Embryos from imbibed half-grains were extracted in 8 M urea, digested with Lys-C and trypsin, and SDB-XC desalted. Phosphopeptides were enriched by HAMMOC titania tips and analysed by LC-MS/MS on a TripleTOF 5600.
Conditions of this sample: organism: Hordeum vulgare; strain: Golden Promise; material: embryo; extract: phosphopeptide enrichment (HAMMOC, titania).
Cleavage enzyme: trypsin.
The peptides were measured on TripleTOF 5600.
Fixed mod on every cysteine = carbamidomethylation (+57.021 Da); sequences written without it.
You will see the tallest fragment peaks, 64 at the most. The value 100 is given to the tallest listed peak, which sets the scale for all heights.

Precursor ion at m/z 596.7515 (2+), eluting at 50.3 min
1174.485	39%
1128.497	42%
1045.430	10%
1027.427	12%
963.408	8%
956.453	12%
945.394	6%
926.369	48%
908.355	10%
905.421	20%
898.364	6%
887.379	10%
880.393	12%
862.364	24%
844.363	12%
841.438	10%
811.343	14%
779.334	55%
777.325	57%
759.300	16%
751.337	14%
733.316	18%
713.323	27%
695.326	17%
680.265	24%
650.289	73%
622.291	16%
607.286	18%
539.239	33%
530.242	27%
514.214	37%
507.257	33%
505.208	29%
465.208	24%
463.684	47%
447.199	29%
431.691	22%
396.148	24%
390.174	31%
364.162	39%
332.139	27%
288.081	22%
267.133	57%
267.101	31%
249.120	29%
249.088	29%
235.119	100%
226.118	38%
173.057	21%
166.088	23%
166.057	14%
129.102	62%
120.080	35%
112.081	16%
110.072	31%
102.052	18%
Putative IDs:
  DGDKPHEM(+15.99)TF (confidence 0.99)
Modified residues: oxidation on M8
Chemical formula: C50H73N13O19S
Calculated mass: 1191.4866 Da
Mass error: +1.5 ppm
Cleavages seen: 9 of 9
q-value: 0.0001
Measured neutral mass: 1191.488 Da
Stretches of unproven order: none
Fragment annotation: PH internal (235.119) | b6 (650.289) | y6 (777.325) | y2 (267.133) | b7 (779.334) | b8 (926.369) | b8²⁺ (463.684) | PHE internal (364.162) | b9²⁺ (514.214) | imm(F) (120.080) | y9²⁺ (539.239) | imm(H) (110.072) | b7²⁺ (390.174) | y2-H2O (249.120) | b9-H2O²⁺ (505.208) | y6-CH4SO (713.323) | y9-H2O²⁺ (530.242) | y5 (680.265) | y1 (166.088) | b3 (288.081) | b2 (173.057) | y7 (905.421) | y6-H2O (759.300) | a7 (751.337) | y8-CH4SO (956.453) | b9 (1027.427) | b8-H2O (908.355)